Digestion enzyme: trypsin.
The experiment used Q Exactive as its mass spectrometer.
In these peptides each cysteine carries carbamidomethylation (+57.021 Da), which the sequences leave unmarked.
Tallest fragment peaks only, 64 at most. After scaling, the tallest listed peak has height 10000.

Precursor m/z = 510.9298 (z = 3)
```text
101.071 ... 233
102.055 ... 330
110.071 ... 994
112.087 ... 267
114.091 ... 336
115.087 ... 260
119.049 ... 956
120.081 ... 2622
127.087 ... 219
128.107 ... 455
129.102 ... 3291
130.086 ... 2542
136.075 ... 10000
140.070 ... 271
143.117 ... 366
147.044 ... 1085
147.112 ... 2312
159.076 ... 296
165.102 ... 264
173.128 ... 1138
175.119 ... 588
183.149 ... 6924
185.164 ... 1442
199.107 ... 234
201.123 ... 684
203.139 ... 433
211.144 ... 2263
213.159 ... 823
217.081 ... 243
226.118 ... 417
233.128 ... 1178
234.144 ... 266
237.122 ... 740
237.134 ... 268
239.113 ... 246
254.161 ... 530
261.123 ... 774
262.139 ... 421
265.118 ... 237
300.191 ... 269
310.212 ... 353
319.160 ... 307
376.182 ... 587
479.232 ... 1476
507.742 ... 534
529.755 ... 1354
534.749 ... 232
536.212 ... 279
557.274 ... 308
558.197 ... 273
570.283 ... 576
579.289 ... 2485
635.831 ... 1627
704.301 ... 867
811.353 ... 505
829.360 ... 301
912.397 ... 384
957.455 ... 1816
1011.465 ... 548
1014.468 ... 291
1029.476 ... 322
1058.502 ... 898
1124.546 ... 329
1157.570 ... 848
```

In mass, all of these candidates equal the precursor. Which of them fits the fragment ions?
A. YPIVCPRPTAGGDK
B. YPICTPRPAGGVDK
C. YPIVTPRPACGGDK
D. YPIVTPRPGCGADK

Pick C, YPIVTPRPACGGDK. Matching the b and y ions to the spectrum gives 10 for A, 7 for B, 14 for C and 11 for D.

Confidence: 99%
Ions assigned:
  136.08 imm(Y)
  183.15 int PI-CO
  129.10 y1-H2O
  130.09 y1-NH3
  579.29 y11^2
  147.11 y1
  211.14 int PI
  957.46 y9
  635.83 y12^2
  479.23 y9^2
  185.16 int IV-CO
  529.76 y10^2
  233.13 a2
  173.13 int VT-CO
  1058.50 y10
  704.30 y7
  1157.57 y11
  213.16 int IV
  261.12 b2
  201.12 int VT
  376.18 y4
  570.28 y11-H2O^2
  254.16 int PR
  262.14 y2
  310.21 int PIV
  319.16 y3
  536.21 y5
  558.20 int PACGGD
  112.09 imm(R-NH3)
  199.11 int TP